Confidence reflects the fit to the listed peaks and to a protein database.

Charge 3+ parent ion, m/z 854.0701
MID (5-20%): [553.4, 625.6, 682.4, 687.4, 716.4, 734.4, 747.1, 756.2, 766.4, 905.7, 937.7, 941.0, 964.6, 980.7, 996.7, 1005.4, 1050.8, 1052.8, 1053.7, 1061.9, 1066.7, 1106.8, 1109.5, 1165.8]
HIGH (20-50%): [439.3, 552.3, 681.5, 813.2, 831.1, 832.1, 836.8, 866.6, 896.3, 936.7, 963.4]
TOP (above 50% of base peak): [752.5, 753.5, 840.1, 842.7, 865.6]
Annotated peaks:
mz,ion
439.3,y_3
552.3,y_4
553.4,y_4 13C
625.6,b_11-H2O^2+
681.5,y_5
682.4,y_5 13C
687.4,b_6-NH3
734.4,y_6-H2O
747.1,b_13-H2O^2+
752.5,y_6
753.5,y_6 13C
756.2,b_13^2+
813.2,b_14^2+
865.6,y_7
866.6,y_7 13C
936.7,y_8
937.7,y_8 13C
980.7,b_8
1005.4,b_18^2+
1050.8,y_9
1052.8,b_19-H2O^2+
1061.9,b_19^2+
1066.7,y_18^2+
Best match: QGENKFYIGDDENNALAEITYR (prob. 0.90)
PTMs: none
Theoretical neutral mass: 2559.1878 Da
Share of listed intensity explained: 57%
Bonds covered: 9 of 21
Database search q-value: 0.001
Protein's organism: Staphylococcus aureus
Order not fixed by the main ion series: Q1-N4, K5-I8, G9-N13, T20-R22

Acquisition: The sample is from Staphylococcus aureus subsp. aureus str. Newman. Sample details: strain: Newman; material: cells; medium: chemically defined medium without methionine; treatment: methionine addition after methionine deprivation; dose: 10 mM methionine. Proteolysis was carried out with trypsin. Fragment tolerance: 0.5 m/z.